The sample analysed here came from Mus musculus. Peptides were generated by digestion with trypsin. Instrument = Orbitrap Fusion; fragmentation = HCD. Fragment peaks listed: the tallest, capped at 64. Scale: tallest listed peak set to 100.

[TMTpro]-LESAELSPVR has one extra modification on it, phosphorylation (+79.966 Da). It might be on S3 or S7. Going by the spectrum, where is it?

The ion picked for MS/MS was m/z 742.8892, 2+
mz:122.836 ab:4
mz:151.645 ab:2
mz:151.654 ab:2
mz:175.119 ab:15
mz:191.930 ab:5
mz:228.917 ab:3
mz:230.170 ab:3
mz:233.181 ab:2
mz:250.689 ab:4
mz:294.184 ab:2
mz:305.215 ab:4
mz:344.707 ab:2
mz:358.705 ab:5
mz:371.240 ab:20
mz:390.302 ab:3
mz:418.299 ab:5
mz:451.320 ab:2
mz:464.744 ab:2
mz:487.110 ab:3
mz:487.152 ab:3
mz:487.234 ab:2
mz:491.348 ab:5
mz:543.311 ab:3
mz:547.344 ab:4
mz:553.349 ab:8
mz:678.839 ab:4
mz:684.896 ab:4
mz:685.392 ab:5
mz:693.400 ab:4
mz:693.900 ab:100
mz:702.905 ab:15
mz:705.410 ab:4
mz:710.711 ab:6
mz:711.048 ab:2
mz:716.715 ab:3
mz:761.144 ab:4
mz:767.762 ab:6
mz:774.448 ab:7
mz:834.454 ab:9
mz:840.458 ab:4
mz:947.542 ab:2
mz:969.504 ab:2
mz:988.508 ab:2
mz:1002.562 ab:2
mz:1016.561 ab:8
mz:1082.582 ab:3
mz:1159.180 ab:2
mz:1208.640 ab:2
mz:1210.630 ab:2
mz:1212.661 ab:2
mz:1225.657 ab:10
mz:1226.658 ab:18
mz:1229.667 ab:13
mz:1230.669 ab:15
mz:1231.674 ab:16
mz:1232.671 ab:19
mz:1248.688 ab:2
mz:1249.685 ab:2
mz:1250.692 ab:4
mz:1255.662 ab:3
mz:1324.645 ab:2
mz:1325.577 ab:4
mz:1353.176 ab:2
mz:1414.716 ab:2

The modification must be on S7, not on S3, to fit b4+ at 705.410, b5+ at 834.454 and b6+ at 947.542. Site = S7; peptide = [TMTpro]-LESAELS[Phospho]PVR.

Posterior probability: 99%
Peak annotations: 693.900 -> parent-H3PO4++ | 371.240 -> y3+ | 175.119 -> y1+ | 834.454 -> b5+ | 553.349 -> y5-H3PO4+ | 1016.561 -> b7-H3PO4+ | 418.299 -> b1+ | 547.344 -> b2+ | 840.458 -> y8-H3PO4+ | 705.410 -> b4+ | 305.215 -> cleaved tag | 390.302 -> a1+ | 969.504 -> y9-H3PO4+ | 947.542 -> b6+